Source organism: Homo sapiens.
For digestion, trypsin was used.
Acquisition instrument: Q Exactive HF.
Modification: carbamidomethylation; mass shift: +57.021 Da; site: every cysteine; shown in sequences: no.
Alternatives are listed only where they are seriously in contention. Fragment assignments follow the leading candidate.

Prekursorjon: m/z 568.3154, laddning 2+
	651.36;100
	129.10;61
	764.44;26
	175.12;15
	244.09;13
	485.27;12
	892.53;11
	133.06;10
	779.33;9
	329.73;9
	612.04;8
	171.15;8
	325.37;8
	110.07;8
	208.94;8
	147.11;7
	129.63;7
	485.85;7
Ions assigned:
y1 +R	175.12
y5	651.36
y6 +L	764.44
y7 +K	892.53
b2 +DQ	244.09
b4 +KL	485.27
imm(H)	110.07
Interpretation: DQKLPHLER, probability 99%
Modifications: none; Elemental formula: C49H82N16O15; Calculated monoisotopic mass: 1134.6146 Da; Precursor error: +1.5 ppm; Matched intensity: 57%; Bond coverage: 4 of 8; From protein: Trifunctional purine biosynthetic protein adenosine-3 (GART, P22102); Taxon: Homo sapiens; Measured neutral mass: 1134.616 Da; Order not fixed by the main ion series: D1-Q2, P5-E8